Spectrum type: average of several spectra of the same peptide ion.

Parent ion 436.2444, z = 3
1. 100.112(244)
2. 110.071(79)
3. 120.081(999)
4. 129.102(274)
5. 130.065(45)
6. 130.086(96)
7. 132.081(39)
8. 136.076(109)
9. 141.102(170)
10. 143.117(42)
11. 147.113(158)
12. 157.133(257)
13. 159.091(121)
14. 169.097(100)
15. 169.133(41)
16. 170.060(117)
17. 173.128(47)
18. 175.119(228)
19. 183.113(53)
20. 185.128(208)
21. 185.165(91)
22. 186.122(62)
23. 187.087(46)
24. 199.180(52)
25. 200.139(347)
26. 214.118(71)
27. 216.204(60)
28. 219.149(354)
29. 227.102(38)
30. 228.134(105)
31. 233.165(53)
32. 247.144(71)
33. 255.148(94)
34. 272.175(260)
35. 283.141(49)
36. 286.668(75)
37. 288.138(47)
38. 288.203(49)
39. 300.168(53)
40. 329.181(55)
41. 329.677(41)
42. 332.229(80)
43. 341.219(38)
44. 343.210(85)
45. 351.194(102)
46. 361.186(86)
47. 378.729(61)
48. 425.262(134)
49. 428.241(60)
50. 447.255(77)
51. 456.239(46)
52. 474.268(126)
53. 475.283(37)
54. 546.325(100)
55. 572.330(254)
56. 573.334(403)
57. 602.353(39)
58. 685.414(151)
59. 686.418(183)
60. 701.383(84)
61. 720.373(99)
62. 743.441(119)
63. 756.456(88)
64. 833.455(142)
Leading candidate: FVNILM(carb)VDGKK
Estimated probability: 0.99
Modified residues: carbamylation on M6
Calculated monoisotopic mass: 1305.7115 Da
Bonds covered: 8 of 10
Organism: Escherichia coli
Order taken from the database: F1-V2, G9-K10
Peak identities: y1 (147.113), y3 (332.229), y4 (447.255), y5 (546.325), y6 (720.373), y7 (833.455), b2 (247.144), b3 (361.186), b4 (474.268), y1-H2O (129.102), y1-NH3 (130.086), a2 (219.149), int(NIL) (341.219), F immonium (120.081)

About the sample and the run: The specimen is from Escherichia coli. The data were collected using HCD fragmentation.